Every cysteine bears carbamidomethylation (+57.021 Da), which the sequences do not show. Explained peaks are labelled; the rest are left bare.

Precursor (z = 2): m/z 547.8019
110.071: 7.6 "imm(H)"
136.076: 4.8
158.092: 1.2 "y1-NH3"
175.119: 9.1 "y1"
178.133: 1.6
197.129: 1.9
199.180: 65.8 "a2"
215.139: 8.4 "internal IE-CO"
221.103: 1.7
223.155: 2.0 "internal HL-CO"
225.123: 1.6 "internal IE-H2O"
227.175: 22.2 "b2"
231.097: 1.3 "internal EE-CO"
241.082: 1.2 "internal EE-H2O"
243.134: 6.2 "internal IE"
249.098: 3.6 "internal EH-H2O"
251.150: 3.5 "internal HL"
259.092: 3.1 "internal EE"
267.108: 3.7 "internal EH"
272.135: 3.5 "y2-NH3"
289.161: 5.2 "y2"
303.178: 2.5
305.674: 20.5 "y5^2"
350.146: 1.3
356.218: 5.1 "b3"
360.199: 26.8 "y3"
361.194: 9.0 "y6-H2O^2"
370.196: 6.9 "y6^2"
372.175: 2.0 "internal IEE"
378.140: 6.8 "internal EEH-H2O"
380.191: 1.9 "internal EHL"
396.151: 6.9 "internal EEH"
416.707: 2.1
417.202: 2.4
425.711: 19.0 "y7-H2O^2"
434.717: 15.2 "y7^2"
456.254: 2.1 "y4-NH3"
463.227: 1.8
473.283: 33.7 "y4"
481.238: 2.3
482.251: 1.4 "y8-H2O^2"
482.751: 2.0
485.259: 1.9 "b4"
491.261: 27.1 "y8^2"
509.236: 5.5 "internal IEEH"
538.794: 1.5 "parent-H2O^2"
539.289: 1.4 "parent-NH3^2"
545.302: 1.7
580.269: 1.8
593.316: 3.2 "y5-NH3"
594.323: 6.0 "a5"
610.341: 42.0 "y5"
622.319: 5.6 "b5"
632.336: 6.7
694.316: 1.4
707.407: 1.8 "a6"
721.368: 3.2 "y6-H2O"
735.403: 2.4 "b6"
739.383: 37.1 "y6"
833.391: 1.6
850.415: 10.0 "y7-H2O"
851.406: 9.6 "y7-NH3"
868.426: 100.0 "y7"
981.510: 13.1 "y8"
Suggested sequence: IIEEHLANR
Posterior probability: 99%
Other contenders: none
PTMs: none
Monoisotopic mass: 1093.5880 Da
Explained intensity: 94%
Backbone bonds with an ion: 8 of 8
Protein: Histone PARylation factor 1 (HPF1, Q9NWY4)
Position in protein: 328-336
Observed mass: 1093.589 Da
Residues the ladder does not order: none

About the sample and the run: The sample analysed here came from Homo sapiens. Fragmentation mode: HCD.